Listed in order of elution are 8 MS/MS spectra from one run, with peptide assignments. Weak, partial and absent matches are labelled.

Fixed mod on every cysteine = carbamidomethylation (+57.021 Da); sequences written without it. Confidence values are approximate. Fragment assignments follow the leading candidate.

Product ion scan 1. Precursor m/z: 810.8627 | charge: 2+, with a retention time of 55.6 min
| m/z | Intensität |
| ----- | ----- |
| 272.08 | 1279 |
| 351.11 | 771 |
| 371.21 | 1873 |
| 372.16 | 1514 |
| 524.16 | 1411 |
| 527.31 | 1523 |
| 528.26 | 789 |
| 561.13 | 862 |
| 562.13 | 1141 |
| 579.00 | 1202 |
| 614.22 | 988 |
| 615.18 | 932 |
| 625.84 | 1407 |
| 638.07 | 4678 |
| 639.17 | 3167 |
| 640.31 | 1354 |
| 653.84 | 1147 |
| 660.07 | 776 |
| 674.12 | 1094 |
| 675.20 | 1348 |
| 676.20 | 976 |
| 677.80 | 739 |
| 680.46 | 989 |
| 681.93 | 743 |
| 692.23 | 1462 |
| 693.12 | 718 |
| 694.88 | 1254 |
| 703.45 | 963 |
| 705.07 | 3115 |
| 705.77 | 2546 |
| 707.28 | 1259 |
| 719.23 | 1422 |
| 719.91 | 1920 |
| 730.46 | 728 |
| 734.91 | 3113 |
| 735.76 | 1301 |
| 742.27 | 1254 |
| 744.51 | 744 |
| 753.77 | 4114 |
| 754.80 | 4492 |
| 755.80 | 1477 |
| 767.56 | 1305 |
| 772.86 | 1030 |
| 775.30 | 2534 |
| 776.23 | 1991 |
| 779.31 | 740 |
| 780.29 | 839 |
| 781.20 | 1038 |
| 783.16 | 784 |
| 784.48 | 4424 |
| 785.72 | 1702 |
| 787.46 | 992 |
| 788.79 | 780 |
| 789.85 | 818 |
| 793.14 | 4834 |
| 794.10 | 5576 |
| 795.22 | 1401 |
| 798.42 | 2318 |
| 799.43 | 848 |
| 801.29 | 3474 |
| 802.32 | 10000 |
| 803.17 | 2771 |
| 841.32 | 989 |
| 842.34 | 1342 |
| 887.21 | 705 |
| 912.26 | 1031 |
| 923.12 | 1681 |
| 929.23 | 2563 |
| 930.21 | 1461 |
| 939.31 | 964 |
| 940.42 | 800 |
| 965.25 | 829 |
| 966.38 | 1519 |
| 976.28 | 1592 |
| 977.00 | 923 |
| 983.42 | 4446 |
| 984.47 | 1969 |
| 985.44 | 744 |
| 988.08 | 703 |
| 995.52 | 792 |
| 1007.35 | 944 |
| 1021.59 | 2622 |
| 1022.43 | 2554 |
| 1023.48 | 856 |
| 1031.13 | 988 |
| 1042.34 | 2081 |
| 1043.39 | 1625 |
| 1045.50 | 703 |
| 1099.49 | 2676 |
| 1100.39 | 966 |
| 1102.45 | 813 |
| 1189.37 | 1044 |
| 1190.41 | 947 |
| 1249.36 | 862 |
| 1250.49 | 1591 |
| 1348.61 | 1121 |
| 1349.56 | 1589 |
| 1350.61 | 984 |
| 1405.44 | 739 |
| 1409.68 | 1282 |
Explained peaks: y3 (351.11); y6 (638.07); y7 (801.29); y8 (929.23); y9 (1042.34); y10 (1189.37); y12 (1405.44); y12++ (703.45); b5 (579.00); b6 (692.23); b8 (983.42); y7-H2O (783.16); y8-NH3 (912.26); b5-H2O (561.13); b5-NH3 (562.13); b6-H2O (674.12); b6-NH3 (675.20); b8-H2O (965.25); b8-NH3 (966.38); b6 iso1 (693.12); y8 iso1 (930.21); b8 iso1 (984.47); y9 iso1 (1043.39); y10 iso1 (1190.41)
Peptide candidates:
- TNTDFLQYN(+0.98)GDGFK (0.55)

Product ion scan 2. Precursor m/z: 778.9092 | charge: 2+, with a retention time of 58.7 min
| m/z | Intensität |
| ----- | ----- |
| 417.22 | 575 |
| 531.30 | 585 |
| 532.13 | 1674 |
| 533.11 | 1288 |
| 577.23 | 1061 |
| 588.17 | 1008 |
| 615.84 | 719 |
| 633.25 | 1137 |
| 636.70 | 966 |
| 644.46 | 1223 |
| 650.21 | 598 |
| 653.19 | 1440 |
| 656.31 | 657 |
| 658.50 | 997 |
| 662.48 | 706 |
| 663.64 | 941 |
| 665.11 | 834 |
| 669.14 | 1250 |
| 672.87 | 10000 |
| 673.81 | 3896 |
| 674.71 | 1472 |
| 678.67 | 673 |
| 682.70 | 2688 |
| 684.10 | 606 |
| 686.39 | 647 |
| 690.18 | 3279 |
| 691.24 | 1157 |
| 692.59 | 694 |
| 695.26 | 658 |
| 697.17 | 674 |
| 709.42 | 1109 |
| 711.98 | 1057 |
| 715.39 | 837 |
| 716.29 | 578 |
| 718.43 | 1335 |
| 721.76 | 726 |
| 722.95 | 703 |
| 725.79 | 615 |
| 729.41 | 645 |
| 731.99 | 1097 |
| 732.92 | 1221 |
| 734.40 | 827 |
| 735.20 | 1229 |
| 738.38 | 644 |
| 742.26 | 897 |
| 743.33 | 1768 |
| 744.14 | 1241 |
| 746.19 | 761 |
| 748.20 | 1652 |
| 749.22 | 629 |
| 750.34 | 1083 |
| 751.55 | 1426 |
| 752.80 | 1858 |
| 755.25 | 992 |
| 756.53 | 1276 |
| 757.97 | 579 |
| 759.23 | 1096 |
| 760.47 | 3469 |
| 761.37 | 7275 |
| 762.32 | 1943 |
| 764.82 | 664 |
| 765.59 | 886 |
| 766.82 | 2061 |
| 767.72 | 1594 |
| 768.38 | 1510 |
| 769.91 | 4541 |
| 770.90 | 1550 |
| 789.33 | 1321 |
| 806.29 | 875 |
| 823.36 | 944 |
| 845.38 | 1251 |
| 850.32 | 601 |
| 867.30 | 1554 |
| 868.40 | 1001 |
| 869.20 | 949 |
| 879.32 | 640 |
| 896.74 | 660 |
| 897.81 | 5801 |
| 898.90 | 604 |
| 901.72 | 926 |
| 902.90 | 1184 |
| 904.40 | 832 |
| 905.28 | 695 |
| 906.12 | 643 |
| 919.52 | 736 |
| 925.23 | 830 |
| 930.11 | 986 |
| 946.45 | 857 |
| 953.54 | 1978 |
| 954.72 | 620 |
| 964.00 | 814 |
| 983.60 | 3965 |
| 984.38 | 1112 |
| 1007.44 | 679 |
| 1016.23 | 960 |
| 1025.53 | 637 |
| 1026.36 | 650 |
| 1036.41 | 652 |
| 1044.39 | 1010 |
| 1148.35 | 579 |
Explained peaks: y3 (417.22); y4 (532.13); y5 (633.25); y6 (690.18); y7 (789.33); y8 (904.40); y10 (1148.35); y12++ (672.87); y13++ (729.41); b6 (653.19); b7 (768.38); b8 (867.30); b10 (1025.53); b7-H2O (750.34); b10-H2O (1007.44); precursor-H2O++ (769.91); y6 iso1 (691.24); b8 iso1 (868.40)
Peptide candidates:
- VLPVMLDVGTN(+0.98)NQR (0.75)
- VLPVMLDVGTNNQ(+0.98)R (0.15)
- VLPVMLDVGTNN(+0.98)QR (0.10)
These differ only in where the modification sits.

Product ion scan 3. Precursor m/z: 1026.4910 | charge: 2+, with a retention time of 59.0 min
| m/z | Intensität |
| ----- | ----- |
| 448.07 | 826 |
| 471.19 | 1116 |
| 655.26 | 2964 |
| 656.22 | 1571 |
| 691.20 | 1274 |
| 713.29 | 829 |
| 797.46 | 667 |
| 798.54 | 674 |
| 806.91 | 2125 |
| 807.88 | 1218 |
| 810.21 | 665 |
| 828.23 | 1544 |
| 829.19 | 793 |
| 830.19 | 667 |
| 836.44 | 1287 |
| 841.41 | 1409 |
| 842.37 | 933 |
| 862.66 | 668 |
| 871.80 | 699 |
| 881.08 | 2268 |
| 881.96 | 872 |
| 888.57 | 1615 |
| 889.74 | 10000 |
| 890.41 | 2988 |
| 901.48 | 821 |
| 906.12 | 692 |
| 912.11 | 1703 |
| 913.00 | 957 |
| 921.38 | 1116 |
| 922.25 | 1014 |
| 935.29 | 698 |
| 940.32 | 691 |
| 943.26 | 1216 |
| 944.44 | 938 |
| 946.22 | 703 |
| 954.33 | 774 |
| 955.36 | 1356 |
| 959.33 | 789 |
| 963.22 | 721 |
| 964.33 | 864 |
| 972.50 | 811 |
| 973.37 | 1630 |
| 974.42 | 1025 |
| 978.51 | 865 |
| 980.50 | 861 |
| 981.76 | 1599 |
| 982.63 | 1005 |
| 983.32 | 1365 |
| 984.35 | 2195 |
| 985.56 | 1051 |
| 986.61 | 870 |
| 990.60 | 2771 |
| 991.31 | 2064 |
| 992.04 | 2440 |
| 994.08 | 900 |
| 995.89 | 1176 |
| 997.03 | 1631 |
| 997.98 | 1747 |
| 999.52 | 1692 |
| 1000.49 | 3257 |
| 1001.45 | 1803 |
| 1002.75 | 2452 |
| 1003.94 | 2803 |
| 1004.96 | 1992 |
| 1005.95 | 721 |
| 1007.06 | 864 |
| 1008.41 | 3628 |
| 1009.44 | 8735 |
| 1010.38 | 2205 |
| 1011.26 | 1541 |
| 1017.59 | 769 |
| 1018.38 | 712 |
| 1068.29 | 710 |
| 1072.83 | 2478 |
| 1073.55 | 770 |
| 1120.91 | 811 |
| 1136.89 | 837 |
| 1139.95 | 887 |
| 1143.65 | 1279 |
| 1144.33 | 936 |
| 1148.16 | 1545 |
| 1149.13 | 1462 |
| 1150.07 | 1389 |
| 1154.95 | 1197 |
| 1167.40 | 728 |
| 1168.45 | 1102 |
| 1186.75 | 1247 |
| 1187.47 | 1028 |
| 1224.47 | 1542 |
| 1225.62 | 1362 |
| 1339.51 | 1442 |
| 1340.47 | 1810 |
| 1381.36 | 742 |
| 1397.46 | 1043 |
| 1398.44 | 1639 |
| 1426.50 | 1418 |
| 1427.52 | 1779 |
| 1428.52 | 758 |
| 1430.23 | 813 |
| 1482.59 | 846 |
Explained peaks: y4 (471.19); y6 (655.26); y8 (841.41); y11 (1167.40); y12 (1224.47); y13 (1339.51); y14 (1426.50); y15++ (806.91); y16++ (888.57); b5 (713.29); b6 (828.23); b12 (1397.46); b6-H2O (810.21); b8-H2O (964.33); a8 (954.33); precursor-H2O++ (1017.59); y6 iso1 (656.22); b6 iso1 (829.19); y8 iso1 (842.37); y12 iso1 (1225.62)
Peptide candidates:
- YLYWSN(+0.98)GPQTGEPSPLNK (0.85)

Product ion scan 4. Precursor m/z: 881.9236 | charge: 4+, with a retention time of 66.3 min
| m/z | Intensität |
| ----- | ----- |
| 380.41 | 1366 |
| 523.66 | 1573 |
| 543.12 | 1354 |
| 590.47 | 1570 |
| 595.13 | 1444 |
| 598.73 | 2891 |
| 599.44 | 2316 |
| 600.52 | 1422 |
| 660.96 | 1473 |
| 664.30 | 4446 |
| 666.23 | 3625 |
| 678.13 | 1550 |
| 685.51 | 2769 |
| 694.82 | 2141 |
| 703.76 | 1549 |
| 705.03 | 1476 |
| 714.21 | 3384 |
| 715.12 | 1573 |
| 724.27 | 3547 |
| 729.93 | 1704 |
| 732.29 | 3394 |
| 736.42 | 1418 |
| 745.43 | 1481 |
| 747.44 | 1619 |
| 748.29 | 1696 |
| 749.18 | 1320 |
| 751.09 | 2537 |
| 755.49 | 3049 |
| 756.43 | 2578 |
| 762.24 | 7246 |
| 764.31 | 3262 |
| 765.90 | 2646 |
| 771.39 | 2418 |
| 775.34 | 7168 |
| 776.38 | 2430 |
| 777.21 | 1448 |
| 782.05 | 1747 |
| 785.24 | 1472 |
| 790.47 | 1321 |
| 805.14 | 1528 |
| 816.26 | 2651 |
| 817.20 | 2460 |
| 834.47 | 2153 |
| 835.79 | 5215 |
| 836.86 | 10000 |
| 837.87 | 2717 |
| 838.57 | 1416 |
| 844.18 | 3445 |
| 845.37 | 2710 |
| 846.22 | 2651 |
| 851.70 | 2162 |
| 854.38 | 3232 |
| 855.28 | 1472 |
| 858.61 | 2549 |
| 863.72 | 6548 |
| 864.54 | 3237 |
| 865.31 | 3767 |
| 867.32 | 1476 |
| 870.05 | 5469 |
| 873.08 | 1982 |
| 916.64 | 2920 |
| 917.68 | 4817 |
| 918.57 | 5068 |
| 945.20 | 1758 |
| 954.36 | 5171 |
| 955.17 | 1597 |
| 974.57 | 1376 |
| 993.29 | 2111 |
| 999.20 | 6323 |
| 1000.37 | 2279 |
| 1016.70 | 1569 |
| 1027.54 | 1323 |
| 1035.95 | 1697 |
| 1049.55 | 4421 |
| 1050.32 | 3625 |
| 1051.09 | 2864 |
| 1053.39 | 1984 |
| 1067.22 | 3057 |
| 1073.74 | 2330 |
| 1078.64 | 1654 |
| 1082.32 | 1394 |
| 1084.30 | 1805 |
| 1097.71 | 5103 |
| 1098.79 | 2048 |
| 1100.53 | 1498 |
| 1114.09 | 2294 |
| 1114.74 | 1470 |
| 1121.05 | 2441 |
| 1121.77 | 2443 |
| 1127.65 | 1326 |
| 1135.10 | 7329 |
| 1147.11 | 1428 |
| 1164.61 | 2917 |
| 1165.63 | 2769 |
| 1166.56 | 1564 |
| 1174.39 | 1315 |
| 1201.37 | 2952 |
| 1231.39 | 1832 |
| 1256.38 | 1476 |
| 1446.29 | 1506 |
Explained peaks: y5 (664.30); y7 (834.47); y16++ (917.68); y17++ (999.20); y18++ (1049.55); y20++ (1164.61); b15++ (764.31); b21+++ (724.27); b22++ (1135.10); b27+++ (954.36); b7 or b14++ (714.21)
Peptide candidates:
- AAEANKENLAALMVTYPSTHGVYEEGIDEICK at M+1 (0.95)

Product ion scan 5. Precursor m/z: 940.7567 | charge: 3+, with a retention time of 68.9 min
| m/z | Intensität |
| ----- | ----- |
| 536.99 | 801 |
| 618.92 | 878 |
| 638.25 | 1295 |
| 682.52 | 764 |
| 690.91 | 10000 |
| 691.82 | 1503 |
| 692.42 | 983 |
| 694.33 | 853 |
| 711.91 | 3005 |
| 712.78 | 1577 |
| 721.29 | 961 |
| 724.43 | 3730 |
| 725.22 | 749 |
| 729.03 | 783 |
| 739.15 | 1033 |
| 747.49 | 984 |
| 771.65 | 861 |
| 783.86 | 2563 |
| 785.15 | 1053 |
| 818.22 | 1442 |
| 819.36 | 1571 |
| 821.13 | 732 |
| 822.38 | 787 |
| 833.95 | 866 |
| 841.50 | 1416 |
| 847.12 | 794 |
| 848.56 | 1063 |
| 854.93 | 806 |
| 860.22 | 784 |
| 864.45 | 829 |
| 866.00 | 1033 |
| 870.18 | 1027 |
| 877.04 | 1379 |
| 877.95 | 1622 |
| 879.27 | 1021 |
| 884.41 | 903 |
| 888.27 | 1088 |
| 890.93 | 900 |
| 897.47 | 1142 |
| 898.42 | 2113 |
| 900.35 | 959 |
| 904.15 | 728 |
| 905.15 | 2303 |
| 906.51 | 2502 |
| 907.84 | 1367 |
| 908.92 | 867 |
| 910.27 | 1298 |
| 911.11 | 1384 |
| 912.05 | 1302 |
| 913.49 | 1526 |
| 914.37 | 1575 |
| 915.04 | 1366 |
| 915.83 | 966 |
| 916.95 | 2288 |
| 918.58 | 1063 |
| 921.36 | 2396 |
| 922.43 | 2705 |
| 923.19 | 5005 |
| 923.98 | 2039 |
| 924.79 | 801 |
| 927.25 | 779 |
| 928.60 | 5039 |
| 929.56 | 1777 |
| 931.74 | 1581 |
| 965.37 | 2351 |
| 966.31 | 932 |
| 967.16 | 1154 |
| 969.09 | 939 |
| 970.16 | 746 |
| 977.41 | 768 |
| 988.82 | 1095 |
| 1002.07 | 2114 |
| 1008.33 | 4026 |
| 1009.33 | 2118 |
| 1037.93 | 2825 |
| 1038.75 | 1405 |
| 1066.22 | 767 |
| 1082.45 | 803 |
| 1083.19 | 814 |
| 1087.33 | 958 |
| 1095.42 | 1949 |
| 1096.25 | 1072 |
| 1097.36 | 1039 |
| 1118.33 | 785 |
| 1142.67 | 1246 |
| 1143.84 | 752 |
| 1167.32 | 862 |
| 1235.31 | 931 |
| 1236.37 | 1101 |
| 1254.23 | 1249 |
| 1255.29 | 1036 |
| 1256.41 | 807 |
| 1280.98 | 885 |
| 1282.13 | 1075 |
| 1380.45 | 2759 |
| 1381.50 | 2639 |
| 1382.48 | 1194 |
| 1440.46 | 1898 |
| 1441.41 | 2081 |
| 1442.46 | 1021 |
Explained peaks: y6 (638.25); y7 (739.15); y10 (1008.33); y11 (1095.42); y14 (1380.45); y14++ (690.91); y15++ (783.86); y17++ (877.95); y18++ (928.60); y19++ (1002.07); y22++ (1142.67); b4 (536.99); b7 (818.22); b8 (965.37); b9 (1066.22); b12 (1440.46); y8-H2O (822.38); b11-H2O (1236.37); b8 iso1 (966.31); y10 iso1 (1009.33); y11 iso1 (1096.25); y14 iso1 (1381.50); b12 iso1 (1441.41)
Peptide candidates:
- MM(+15.99)EEPLAFTSTWPSTSPATTN(+0.98)GGYAR (0.65)
- M(+15.99)MEEPLAFTSTWPSTSPATTN(+0.98)GGYAR (0.30)
These differ only in where the modification sits.

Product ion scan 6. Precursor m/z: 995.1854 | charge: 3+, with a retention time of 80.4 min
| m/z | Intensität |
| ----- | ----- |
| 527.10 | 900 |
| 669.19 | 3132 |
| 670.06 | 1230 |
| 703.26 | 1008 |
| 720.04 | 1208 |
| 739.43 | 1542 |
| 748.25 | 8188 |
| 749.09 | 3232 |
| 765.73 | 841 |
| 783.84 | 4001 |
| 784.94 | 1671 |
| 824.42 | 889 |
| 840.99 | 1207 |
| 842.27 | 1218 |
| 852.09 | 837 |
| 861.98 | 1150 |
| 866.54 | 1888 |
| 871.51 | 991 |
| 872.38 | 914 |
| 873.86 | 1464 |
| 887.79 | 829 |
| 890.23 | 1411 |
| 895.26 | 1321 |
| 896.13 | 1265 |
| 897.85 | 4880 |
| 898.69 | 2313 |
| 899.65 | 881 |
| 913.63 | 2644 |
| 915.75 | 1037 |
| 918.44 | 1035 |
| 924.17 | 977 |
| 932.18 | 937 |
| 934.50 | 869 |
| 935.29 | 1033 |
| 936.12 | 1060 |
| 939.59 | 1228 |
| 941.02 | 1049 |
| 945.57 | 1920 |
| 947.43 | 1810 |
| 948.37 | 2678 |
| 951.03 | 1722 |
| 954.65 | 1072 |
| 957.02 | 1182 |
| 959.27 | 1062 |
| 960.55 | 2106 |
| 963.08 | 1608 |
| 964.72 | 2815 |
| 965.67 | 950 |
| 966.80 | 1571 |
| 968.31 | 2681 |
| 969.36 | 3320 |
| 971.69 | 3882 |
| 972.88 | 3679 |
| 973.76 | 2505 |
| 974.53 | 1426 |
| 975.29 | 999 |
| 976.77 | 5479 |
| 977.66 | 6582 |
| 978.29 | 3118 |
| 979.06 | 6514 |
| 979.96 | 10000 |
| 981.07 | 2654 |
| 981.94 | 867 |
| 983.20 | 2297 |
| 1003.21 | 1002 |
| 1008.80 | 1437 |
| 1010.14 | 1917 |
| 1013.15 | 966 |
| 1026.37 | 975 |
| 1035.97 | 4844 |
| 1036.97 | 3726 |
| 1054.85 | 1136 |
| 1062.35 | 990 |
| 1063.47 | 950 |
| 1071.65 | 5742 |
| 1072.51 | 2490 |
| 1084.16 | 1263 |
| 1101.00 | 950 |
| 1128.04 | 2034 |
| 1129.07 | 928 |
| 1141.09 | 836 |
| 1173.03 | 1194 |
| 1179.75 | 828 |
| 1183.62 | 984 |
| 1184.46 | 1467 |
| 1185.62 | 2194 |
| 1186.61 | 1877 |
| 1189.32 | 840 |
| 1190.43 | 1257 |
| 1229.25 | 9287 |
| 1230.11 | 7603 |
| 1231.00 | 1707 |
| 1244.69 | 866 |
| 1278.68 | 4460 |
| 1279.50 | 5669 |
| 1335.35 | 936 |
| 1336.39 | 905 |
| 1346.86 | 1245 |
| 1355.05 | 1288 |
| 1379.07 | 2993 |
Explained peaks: y11 (1183.62); y14++ (720.04); y15++ (748.25); y16++ (783.84); y18++ (897.85); y19++ (979.96); y20++ (1035.97); y21++ (1071.65); y22++ (1128.04); y23++ (1185.62); y24++ (1229.25); y25++ (1278.68); y26++ (1335.35); b8-H2O or b16++ (824.42)
Peptide candidates:
- LNSLVSDLALYDIAGTPGVAADVSHIN(+0.98)TR (0.75)

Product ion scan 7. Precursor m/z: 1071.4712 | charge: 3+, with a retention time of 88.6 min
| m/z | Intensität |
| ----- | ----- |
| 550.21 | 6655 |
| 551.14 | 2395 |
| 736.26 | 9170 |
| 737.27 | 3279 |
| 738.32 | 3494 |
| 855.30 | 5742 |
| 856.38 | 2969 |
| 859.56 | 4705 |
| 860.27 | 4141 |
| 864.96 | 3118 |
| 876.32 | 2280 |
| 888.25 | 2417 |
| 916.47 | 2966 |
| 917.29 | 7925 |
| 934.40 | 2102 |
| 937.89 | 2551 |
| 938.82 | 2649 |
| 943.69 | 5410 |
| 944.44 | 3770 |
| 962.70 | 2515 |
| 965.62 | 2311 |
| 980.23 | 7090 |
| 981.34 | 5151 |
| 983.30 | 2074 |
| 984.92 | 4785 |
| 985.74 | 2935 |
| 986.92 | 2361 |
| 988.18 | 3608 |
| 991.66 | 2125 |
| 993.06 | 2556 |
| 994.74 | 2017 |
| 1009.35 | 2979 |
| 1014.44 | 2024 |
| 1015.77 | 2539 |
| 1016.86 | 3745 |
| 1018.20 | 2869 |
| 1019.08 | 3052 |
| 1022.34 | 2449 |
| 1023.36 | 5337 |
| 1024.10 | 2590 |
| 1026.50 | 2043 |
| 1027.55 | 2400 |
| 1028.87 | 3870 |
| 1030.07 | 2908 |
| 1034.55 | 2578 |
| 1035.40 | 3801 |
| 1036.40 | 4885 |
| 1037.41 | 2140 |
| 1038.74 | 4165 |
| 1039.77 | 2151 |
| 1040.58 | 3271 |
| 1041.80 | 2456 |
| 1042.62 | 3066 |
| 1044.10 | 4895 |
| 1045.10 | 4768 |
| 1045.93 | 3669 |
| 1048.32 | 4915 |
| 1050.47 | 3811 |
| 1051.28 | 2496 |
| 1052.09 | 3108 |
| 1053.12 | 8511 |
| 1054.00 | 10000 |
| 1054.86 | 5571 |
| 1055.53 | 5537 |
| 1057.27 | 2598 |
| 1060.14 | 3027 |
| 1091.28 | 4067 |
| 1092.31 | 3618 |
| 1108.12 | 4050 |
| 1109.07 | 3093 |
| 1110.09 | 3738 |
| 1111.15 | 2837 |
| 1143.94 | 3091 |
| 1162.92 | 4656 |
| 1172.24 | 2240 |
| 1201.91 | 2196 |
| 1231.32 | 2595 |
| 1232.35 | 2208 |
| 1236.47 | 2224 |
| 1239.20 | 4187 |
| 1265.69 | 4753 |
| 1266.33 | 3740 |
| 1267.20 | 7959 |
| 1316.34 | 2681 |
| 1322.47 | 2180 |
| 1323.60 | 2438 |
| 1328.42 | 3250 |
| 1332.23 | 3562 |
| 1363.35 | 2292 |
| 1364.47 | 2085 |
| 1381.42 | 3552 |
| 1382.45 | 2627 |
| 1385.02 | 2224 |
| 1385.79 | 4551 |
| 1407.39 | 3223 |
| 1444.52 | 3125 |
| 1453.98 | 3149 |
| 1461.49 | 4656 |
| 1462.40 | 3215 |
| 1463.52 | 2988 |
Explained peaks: y4 (550.21); y5 (736.26); y7 (980.23); y10 (1266.33); y11 (1381.42); y14++ (876.32); y16++ (991.66); y20++ (1236.47); y22++ (1322.47); b8 (855.30); b11 (1231.32); b13 (1461.49); b15++ (860.27); b16++ (916.47); b19++ (1053.12); b22++ (1239.20); b23++ (1332.23); b25++ (1453.98); y11-H2O (1363.35); y8 or b20-H2O++ (1108.12); y4 iso1 (551.14); y5 iso1 (737.27); b8 iso1 (856.38); y7 iso1 (981.34); b11 iso1 (1232.35); y11-H2O iso1 (1364.47); y11 iso1 (1382.45); b13 iso1 (1462.40)
Peptide candidates:
- DPTQQTAIDNFMVQELDGTQN(+0.98)EWGWCK (0.85)
- DPTQQTAIDNFMVQELDGTQ(+0.98)NEWGWCK (0.10)
These differ only in where the modification sits.

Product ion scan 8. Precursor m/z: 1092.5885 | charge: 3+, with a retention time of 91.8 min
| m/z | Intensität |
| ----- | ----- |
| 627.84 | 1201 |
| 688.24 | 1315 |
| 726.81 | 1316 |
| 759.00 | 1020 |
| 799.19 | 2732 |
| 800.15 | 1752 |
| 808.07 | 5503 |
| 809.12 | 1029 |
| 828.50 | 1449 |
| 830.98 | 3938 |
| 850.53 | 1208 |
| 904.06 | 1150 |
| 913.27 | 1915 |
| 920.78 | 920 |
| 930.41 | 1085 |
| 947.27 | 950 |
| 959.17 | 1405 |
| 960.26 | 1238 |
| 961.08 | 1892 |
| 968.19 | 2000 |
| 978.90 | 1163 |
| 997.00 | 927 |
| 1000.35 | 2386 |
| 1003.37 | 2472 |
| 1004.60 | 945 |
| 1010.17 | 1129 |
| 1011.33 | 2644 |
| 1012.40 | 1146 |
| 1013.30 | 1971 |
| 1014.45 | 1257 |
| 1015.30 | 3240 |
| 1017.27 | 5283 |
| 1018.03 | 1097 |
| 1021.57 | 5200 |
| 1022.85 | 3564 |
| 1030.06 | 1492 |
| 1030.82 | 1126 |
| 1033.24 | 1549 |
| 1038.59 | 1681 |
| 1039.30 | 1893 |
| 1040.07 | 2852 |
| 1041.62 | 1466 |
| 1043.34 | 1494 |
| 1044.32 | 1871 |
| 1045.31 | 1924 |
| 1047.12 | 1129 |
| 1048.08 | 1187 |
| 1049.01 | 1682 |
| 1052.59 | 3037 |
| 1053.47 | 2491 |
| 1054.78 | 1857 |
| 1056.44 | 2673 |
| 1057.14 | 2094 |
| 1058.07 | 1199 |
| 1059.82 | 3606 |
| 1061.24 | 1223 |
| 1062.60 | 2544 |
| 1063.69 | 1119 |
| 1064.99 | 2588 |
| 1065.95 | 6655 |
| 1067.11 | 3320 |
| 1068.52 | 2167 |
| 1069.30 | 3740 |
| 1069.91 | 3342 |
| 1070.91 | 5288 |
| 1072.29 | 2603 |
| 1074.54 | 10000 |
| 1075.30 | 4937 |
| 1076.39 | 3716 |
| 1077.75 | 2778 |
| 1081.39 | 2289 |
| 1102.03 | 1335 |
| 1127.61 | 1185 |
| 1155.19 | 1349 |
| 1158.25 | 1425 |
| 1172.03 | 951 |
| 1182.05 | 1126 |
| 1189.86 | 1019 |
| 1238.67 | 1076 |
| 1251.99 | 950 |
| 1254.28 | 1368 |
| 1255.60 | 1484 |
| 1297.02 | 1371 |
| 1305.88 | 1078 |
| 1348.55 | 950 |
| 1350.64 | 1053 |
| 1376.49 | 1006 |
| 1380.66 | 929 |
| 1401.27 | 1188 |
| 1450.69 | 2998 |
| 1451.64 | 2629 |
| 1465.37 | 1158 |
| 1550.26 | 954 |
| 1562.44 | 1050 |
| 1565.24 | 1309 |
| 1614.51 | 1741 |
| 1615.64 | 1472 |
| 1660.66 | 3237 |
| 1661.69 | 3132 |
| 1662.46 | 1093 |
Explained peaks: y9 (1044.32); y13 (1450.69); y15 (1660.66); y15++ (830.98); y19++ (1022.85); y20++ (1072.29); b15++ (808.07); b17++ (913.27); b19++ (1011.33); b20++ (1059.82); b8-NH3 or y8-NH3 (930.41); y8 or b8 (947.27); y13 iso1 (1451.64); y15 iso1 (1661.69)
Peptide candidates:
- KFQTEIEAGQVGINVPIPVPLPFFSFTGNK at M+1 (0.35)
- KFQTEIEAGQVGIN(+0.98)VPIPVPLPFFSFTGNK (0.20)
- KFQTEIEAGQ(+0.98)VGINVPIPVPLPFFSFTGNK (0.10)
The 1 Da shift has two readings: isotope or deamidation.

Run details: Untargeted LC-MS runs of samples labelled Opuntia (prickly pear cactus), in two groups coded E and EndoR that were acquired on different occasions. enzyme=trypsin. Ion dissociation was performed by CID. The fragment scans are low resolution (about ±0.5 m/z).